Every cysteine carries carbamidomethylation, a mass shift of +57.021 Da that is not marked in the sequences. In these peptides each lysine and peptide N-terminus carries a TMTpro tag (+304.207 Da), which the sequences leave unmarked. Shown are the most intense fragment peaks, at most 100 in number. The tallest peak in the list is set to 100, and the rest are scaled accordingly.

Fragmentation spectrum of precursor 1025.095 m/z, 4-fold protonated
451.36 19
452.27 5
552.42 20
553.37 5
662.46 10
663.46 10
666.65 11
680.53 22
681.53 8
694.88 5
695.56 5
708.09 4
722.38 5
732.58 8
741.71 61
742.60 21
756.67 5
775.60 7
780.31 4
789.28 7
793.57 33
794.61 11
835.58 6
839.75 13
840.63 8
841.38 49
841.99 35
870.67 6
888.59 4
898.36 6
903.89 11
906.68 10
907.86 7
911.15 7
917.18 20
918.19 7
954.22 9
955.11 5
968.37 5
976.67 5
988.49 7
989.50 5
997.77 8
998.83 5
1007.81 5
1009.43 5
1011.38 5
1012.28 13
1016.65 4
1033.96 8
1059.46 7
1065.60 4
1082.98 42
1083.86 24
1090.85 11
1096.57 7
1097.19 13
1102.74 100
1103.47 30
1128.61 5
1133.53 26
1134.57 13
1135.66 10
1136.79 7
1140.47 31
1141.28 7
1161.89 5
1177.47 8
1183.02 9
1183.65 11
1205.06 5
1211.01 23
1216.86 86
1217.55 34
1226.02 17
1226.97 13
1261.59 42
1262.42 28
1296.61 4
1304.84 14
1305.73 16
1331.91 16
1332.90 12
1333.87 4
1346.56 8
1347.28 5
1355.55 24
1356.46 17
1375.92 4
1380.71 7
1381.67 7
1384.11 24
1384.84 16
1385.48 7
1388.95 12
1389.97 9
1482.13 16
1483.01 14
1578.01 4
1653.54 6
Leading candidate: VMSVVQTKPVQTSAVTGQASTGPVTQIIQTK
Estimated probability: 99%
Bond coverage: 18 of 30
Protein match: Host cell factor 1 (HCFC1, P51610)
Precursor neutral mass: 4096.351 Da
Order not fixed by the main ion series: V1-K8, P9-V10, A14-V15, P23-Q26
Peak assignments: b_18-H2O 2+ or y_8-H2O = 1216.86, b_8 2+ = 741.71, b_19 2+ = 1261.59, b_15 2+ = 1082.98, y_4 = 793.57, b_16 2+ = 1133.53, b_22 2+ = 1384.11, b_21 2+ = 1355.55, y_21 2+ = 1211.01, y_3 = 680.53, y_15 2+ = 917.18, y_2 = 552.42, y_1 = 451.36, b_18 2+ = 1226.02, b_24 2+ or b_8 = 1482.13, y_9 = 1331.91, b_20 2+ = 1304.84, b_10 2+ = 839.75, y_10 = 1388.95, y_9 13C = 1332.90, y_9 2+ = 666.65, b_11 2+ = 903.89, y_4 13C = 794.61, y_5 = 906.68, y_3-NH3 = 663.46, y_3-H2O = 662.46, y_10 13C = 1389.97, b_12 2+ = 954.22, b_13 2+ = 997.77, b_21-H2O 2+ = 1346.56, y_3 13C = 681.53, y_5 13C = 907.86, y_4-H2O = 775.60, y_1 13C = 452.27, b_17 2+ = 1161.89, y_2 13C = 553.37, y_6-H2O = 1016.65

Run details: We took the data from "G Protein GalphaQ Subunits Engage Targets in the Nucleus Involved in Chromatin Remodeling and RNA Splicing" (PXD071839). The origin of the sample is Homo sapiens. Recorded for this sample: strain: HEK293A; material: cells; extract: streptavidin pulldown of biotinylated proteins; multiplexed conditions: Galphaq(Q209L)-TurboID, Galphaq(wild type)-TurboID, TurboID-CaaX control. The proteins underwent trypsin digestion. Which instrument and fragmentation? Orbitrap Fusion and CID. Low-resolution MS/MS; allow 0.5 m/z on fragment masses.